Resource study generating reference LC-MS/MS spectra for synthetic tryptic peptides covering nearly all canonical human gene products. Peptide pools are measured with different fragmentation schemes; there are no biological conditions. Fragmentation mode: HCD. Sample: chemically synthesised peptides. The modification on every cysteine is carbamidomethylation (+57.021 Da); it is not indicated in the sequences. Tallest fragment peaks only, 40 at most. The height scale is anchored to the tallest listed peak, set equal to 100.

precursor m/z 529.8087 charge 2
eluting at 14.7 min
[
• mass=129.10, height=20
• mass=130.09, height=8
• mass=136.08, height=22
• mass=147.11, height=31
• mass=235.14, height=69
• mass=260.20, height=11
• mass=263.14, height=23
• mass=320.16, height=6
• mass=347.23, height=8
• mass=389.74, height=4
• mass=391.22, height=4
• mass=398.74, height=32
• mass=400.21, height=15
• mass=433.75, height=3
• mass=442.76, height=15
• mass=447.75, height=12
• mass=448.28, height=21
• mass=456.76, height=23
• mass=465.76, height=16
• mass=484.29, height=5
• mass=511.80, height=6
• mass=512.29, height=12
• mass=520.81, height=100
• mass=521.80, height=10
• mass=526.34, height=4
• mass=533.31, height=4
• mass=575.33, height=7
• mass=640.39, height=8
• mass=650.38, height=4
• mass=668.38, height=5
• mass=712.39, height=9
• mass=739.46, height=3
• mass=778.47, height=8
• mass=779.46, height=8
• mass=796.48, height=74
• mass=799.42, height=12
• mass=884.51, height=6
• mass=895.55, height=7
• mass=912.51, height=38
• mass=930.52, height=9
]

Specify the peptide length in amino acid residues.
The peptide has 9 residues.

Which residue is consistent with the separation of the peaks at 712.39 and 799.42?
The interval measures 87.03 and matches serine (S), residue mass 87.03.

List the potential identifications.
YVGVRHSLK (secure, 99%)

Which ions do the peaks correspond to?
129.10 is y(1)-H2O, 130.09 is y(1)-NH3, 136.08 is imm(Y), 147.11 is y(1), 235.14 is a(2), 260.20 is y(2), 263.14 is b(2), 320.16 is b(3), 347.23 is y(3), 389.74 is y(7)-H2O++, 398.74 is y(7)++, 400.21 is b(7)++, 447.75 is b(8)-H2O++, 448.28 is y(8)++, 456.76 is b(8)++, 484.29 is y(4), 520.81 is precursor-H2O++, 575.33 is b(5), 640.39 is y(5), 712.39 is b(6), 739.46 is y(6), 778.47 is y(7)-H2O, 796.48 is y(7), 799.42 is b(7), 884.51 is a(8), 895.55 is y(8), 912.51 is b(8)